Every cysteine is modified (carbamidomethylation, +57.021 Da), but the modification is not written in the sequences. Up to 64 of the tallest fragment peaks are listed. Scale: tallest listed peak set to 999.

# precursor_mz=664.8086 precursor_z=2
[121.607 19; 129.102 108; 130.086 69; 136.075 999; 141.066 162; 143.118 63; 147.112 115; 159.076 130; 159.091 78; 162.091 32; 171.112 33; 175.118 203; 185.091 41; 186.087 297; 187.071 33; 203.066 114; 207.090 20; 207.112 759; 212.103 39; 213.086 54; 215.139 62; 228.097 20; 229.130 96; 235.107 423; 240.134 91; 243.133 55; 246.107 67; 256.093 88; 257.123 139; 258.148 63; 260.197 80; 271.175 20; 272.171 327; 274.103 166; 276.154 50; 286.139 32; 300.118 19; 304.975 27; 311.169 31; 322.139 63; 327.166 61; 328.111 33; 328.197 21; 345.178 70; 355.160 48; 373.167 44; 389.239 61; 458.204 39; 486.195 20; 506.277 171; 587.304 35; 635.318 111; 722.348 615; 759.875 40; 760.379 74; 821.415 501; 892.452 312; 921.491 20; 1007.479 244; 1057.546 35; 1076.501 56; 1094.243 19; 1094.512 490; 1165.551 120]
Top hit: YASN(+0.98)AVSESMIR (99%)
Backbone bonds with an ion: 9 of 11; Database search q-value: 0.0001; Precursor neutral mass: 1327.603 Da; Order not shown by the fragments: S9-I11
Labelled peaks: 136.075 [imm(Y)]; 141.066 [int AS-H2O]; 143.118 [int AV-CO]; 159.076 [int AS]; 171.112 [int AV]; 175.118 [y1]; 187.071 [int N(+0.98)A]; 203.066 [int SN(+0.98)]; 207.112 [a2]; 235.107 [b2]; 256.093 [int ASN(+0.98)-H2O]; 271.175 [y2-NH3]; 274.103 [int ASN(+0.98)]; 286.139 [int N(+0.98)AV]; 322.139 [b3]; 506.277 [y4]; 635.318 [y5]; 722.348 [y6]; 821.415 [y7]; 892.452 [y8]; 1007.479 [y9]; 1076.501 [y10-H2O]; 1094.512 [y10]; 1165.551 [y11]

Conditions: The sample originates from Mus musculus. Sample conditions: material: male germ cells; time: round spermatids; fraction: fraction 1. Digestion was done with trypsin. Fragment spectra were generated by HCD and measured on Q Exactive HF.